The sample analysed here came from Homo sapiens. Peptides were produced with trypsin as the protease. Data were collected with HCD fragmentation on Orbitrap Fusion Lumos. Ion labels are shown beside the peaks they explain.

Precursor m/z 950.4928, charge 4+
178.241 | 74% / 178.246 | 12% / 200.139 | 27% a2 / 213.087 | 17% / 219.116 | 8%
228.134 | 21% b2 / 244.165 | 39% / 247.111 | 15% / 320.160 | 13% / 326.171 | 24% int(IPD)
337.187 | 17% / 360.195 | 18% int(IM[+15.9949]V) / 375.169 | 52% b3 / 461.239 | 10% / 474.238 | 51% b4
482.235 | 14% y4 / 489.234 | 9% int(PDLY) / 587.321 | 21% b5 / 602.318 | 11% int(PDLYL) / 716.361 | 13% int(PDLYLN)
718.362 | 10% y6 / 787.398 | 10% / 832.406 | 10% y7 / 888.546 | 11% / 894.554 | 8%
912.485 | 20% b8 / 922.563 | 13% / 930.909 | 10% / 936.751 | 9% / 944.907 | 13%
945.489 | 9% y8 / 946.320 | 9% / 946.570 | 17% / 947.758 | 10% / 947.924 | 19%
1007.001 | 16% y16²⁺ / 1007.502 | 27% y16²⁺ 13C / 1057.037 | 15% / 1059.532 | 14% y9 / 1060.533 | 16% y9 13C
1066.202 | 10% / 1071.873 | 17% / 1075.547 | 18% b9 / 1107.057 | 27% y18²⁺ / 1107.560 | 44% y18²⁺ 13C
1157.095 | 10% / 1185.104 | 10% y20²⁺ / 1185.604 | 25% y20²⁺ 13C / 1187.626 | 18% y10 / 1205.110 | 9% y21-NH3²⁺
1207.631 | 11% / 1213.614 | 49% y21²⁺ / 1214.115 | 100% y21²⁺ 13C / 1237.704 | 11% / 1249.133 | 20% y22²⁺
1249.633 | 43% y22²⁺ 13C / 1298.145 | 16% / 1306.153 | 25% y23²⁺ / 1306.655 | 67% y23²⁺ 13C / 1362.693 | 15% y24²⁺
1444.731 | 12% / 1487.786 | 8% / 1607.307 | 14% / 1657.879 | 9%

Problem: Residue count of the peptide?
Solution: Residue count: 33.

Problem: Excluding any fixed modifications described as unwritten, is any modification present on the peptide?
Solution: Yes. Modification entry: oxidation on M3.

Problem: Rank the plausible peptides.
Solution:
#1 NIM[+15.9949]VIPDLYLNAGGVTVSYFEWLKNLNHVSYGR - near certain